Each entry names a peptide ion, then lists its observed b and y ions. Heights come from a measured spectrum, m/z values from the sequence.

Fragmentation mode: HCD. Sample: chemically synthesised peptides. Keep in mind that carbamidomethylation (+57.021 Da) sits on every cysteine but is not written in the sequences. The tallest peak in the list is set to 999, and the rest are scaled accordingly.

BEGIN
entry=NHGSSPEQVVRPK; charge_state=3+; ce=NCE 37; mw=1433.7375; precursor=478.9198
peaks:
(147.113,35) = y1
(200.637,6) = y3(2+)
(242.101,7) = b5(2+)
(244.166,170) = y2
(250.171,28) = y4(2+)
(252.109,486) = b2
(290.627,127) = b6(2+)
(299.705,30) = y5(2+)
(309.131,123) = b3
(363.735,5) = y6(2+)
(396.163,125) = b4
(400.267,183) = y3
(419.178,9) = b8(2+)
(476.782,66) = y8(2+)
(483.195,999) = b5
(499.335,788) = y4
(520.298,12) = y9(2+)
(580.247,12) = b6
(592.325,9) = y11(2+)
(598.404,707) = y5
(709.290,193) = b7
(726.462,535) = y6
(837.349,69) = b8
(855.505,124) = y7
(952.557,31) = y8
END

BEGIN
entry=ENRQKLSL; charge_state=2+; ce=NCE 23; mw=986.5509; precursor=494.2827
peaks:
(132.102,40) = y1
(219.134,588) = y2
(244.093,8) = b2
(328.677,44) = b5(2+)
(332.218,157) = y3
(372.740,13) = y6(2+)
(385.219,999) = b6(2+)
(400.194,50) = b3
(428.735,886) = b7(2+)
(429.761,603) = y7(2+)
(460.313,44) = y4
(528.253,70) = b4
(588.372,20) = y5
(656.347,397) = b5
(744.473,23) = y6
(769.432,421) = b6
(856.464,16) = b7
END

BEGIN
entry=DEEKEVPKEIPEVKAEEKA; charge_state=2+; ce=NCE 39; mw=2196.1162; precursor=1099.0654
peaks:
(218.150,232) = y2
(245.077,673) = b2
(347.193,106) = y3
(374.119,407) = b3
(476.235,84) = y4
(502.214,222) = b4
(547.272,156) = y5
(631.257,999) = b5
(675.367,179) = y6
(730.325,381) = b6
(774.436,107) = y7
(903.478,29) = y8
(1000.531,360) = y9
(1084.516,33) = b9
(1113.615,41) = y10
(1197.600,62) = b10
(1467.805,68) = y13
END

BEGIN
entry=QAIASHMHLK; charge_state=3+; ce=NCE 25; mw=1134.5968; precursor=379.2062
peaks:
(147.113,199) = y1
(200.103,21) = b2
(260.197,99) = y2
(333.181,217) = y5(2+)
(376.697,292) = y6(2+)
(397.256,102) = y3
(412.216,999) = y7(2+)
(468.758,267) = y8(2+)
(495.253,147) = b9(2+)
(504.276,91) = y9(2+)
(528.296,161) = y4
(665.355,70) = y5
(752.387,84) = y6
(823.424,93) = y7
END

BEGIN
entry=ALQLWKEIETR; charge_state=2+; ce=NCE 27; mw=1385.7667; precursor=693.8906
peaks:
(175.119,98) = y1
(185.128,200) = b2
(276.167,823) = y2
(313.187,982) = b3
(388.219,7) = y6(2+)
(405.209,131) = y3
(426.271,406) = b4
(481.259,79) = y7(2+)
(518.293,234) = y4
(537.801,166) = y8(2+)
(556.311,8) = b9(2+)
(601.830,741) = y9(2+)
(612.350,246) = b5
(647.336,522) = y5
(658.372,250) = y10(2+)
(740.445,25) = b6
(775.431,812) = y6
(869.488,128) = b7
(961.510,999) = y7
(982.572,76) = b8
(1074.594,506) = y8
(1111.615,242) = b9
(1202.653,144) = y9
(1212.662,25) = b10
END

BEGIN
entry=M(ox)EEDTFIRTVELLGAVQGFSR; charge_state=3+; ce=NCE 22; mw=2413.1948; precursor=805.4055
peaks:
(175.119,141) = y1
(466.241,305) = y4
(594.299,192) = y5
(684.311,520) = b11(2+)
(693.368,299) = y6
(740.853,835) = b12(2+)
(764.405,190) = y7
(797.395,656) = b13(2+)
(821.426,999) = y8
(825.906,336) = b14(2+)
(861.424,169) = b15(2+)
(910.959,239) = b16(2+)
(934.510,291) = y9
(974.988,244) = b17(2+)
END

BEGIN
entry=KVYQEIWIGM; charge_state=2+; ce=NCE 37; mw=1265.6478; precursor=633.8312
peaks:
(150.058,999) = y1
(207.080,840) = y2
(320.164,103) = y3
(391.234,69) = b3
(519.293,84) = b4
(648.335,369) = b5
(761.419,836) = b6
(947.499,473) = b7
(1060.583,89) = b8
END

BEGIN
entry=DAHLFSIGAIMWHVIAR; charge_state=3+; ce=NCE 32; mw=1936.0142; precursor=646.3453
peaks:
(175.119,250) = y1
(187.071,41) = b2
(219.111,142) = b4(2+)
(246.156,85) = y2
(298.187,302) = y5(2+)
(324.130,717) = b3
(359.240,197) = y3
(437.214,303) = b4
(456.747,138) = y7(2+)
(458.309,343) = y4
(513.289,108) = y8(2+)
(577.319,153) = y10(2+)
(595.367,666) = y5
(671.315,97) = b6
(677.377,182) = y12(2+)
(750.911,436) = y13(2+)
(781.447,569) = y6
(807.453,300) = y14(2+)
(841.420,197) = b8
(912.457,999) = b9
(912.487,999) = y7
(1025.542,319) = b10
(1025.571,319) = y8
(1096.608,46) = y9
(1153.630,200) = y10
(1156.582,127) = b11
END

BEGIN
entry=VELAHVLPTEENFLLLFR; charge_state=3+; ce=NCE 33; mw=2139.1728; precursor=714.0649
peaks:
(175.119,207) = y1
(229.118,336) = b2
(322.187,400) = y2
(435.271,546) = y3
(548.355,999) = y4
(550.298,258) = b5
(649.367,424) = b6
(661.440,874) = y5
(689.872,109) = y11(2+)
(740.378,197) = b13(2+)
(762.451,982) = b7
(808.508,405) = y6
(922.551,404) = y7
(960.551,122) = b9
(1051.594,235) = y8
(1089.594,153) = b10
(1218.636,152) = b11
(1332.679,153) = b12
END

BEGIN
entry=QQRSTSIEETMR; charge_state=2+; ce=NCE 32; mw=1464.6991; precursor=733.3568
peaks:
(175.119,999) = y1
(407.207,485) = y3
(413.226,239) = b3
(536.250,505) = y4
(605.298,256) = y10(2+)
(665.292,262) = y5
(669.328,182) = y11(2+)
(865.408,335) = y7
(930.464,605) = b8
(966.456,199) = y8
(1053.488,465) = y9
(1059.506,451) = b9
(1291.595,356) = b11
END